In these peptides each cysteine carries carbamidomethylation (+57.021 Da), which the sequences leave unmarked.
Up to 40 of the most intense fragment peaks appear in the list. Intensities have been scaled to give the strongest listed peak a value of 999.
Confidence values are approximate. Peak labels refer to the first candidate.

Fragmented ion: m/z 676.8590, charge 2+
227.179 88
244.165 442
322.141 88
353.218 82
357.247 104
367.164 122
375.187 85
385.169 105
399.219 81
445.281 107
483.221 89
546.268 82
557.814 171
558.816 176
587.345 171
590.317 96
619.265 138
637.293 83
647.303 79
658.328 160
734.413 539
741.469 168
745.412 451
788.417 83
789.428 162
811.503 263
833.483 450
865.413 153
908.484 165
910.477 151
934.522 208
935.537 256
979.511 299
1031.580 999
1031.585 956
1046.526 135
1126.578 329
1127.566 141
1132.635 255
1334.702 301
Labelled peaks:
y_2 +PK	244.165
y_3 +L	357.247
y_5 +TE	587.345
y_6 +F	734.413
y_7 +V	833.483
y_8 +T	934.522
y_9 +P	1031.580
y_10 +T	1132.635
b_3 +GYT	322.141
y_10-H2O^2+	557.814
Proposed peptide: GYTPTVFTELPK (99%)
Chemical formula: C64H97N13O19; Explained intensity: 38%; Bond coverage: 8 of 11; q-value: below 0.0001; Source protein: Flagellum-specific ATP synthase (fliI, B8H363); Location: 278-289; Order not shown by the fragments: G1-Y2, T8-E9, P11-K12
Probable second peptide in the scan: LLFAYTEATVPK (2+, m/z 676.87): b_4 445.281, y_7 745.412, y_9 979.511, y_10 1126.578

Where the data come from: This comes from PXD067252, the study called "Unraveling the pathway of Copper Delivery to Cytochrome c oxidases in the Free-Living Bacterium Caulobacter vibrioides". Species sampled: Caulobacter vibrioides NA1000. Sample conditions: strain: NA1000; material: whole cells. Enzyme: trypsin. Instrument of acquisition: timsTOF Pro.